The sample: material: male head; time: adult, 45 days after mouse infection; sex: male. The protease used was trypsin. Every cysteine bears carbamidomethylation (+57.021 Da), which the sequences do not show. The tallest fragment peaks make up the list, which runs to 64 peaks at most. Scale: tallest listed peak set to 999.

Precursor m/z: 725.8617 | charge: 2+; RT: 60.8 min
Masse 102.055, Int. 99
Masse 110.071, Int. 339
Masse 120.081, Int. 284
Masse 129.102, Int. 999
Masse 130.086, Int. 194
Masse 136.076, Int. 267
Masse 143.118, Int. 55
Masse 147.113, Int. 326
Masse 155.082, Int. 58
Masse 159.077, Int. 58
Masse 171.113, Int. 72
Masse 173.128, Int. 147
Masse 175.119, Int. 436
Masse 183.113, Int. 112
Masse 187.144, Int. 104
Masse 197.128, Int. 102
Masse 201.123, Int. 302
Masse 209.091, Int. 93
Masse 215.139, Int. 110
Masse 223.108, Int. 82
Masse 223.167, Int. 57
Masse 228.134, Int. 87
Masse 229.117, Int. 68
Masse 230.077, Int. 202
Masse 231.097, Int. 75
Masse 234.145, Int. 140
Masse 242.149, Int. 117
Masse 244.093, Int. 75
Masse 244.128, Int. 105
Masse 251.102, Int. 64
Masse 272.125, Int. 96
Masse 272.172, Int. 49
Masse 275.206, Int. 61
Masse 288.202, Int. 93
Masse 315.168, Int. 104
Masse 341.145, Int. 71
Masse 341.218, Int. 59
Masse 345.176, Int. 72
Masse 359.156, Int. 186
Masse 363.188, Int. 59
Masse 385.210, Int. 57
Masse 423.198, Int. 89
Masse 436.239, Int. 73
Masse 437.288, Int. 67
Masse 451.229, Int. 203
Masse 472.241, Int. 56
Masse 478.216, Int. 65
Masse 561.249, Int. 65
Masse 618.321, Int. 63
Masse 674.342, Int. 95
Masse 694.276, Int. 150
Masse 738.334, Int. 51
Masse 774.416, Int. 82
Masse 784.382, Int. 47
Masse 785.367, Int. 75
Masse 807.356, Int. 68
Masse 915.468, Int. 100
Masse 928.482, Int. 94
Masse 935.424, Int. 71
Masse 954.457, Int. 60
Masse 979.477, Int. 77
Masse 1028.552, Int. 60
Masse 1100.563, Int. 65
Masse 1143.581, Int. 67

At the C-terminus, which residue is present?
The residue is lysine (K).

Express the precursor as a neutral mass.
Using (m/z − 1.00728) × 2, the mass is 1449.709 Da.

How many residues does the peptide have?
The peptide has 12 residues.

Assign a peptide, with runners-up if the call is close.
DKDLLQLM[Oxidation]DESK (0.99)

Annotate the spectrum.
129.102 → y1-H2O
147.113 → y1
130.086 → y1-NH3
359.156 → b3
234.145 → y2
244.128 → b2
102.055 → imm E
979.477 → y8
345.176 → y3-H2O
341.145 → b3-H2O
478.216 → y4
561.249 → y5-CH4SO
363.188 → y3
472.241 → b4
738.334 → y6

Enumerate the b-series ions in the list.
b2, b3 and b4.

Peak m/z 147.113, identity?
The signal at m/z 147.113 corresponds to y1, namely the last residue (K), charge 1+.

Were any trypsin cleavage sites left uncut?
The enzyme failed to cut after K2, giving a count of 1.

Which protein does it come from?
Putative syntenin (G4VM57), residues 250 to 261.